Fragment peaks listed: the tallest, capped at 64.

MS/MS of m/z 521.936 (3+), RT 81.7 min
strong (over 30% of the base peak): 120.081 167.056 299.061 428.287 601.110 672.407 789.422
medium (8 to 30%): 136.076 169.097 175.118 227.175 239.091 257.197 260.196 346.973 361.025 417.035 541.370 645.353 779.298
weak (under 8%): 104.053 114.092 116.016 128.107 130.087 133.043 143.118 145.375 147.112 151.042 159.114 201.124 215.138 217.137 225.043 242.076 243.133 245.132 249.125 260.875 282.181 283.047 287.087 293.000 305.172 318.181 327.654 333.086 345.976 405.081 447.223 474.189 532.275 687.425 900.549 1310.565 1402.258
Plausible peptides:
* FGLEGC(+57.02)DIMIPAIK, 99%
PTMs: carbamidomethylation on C6
Theoretical neutral mass: 1562.7837 Da
Intensity explained: 29%
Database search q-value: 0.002
From protein: 2-oxoglutarate dehydrogenase, mitochondrial (Ogdh2, Q95T35)
Position in protein: 296-309
Interpreted peaks: 104.053 [M immonium], 120.081 [F immonium], 130.087 [y1-NH3], 133.043 [C(cam) immonium], 147.112 [y1], 260.196 [y2], 282.181 [internal IPA], 318.181 [b3], 333.086 [internal GC(+57.02)D], 428.287 [y4], 447.223 [b4], 541.370 [y5], 672.407 [y6], 779.298 [b7]

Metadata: The sample under study is from Drosophila melanogaster. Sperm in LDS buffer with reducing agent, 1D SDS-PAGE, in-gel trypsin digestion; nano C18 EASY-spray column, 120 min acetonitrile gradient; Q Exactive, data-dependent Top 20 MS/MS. The sample: strain: w1118; material: sperm from seminal vesicles; time: 7 days old; medium: cornmeal medium. Proteolytic enzyme: trypsin. Acquisition instrument: Q Exactive.